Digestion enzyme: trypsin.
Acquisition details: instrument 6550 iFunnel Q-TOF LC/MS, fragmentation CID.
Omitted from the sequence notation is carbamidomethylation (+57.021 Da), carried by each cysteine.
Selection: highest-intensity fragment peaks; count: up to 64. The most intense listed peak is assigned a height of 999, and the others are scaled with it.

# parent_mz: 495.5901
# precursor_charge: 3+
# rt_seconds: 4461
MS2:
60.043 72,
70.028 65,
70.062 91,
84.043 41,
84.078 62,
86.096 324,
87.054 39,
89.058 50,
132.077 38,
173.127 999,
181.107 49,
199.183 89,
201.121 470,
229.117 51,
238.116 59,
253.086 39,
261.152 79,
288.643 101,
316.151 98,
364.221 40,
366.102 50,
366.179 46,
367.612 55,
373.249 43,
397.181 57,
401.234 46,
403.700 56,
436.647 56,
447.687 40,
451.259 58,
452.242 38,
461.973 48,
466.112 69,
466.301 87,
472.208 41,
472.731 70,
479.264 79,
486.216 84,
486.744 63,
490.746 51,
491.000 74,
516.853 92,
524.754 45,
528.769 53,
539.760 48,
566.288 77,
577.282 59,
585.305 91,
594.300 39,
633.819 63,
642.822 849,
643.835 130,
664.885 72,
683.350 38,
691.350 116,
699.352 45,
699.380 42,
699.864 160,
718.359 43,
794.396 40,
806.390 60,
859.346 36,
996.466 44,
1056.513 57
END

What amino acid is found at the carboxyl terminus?
It is lysine (K).

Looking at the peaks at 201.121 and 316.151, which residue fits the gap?
Observed difference: 115.030. Matching residue: aspartate (D). Residue mass: 115.027.

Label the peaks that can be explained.
261.152 y2, 594.300 y4, 691.350 y5, 806.390 y6, 403.700 y6++, 1056.513 y8, 528.769 y8++, 585.305 y9++, 642.822 y10++, 699.352 y11++, 201.121 b2, 316.151 b3, 794.396 b7, 577.282 y4-NH3, 633.819 y10-H2O++, 60.043 a1, 173.127 a2, 229.117 internal-LD, 70.062 Imm-P, 86.096 Imm-L/I, 87.054 Imm-N

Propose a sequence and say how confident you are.
SLDILHDPWFNK (99%)

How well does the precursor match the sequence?
We calculate m/z 495.5893, so the error is +1.7 ppm.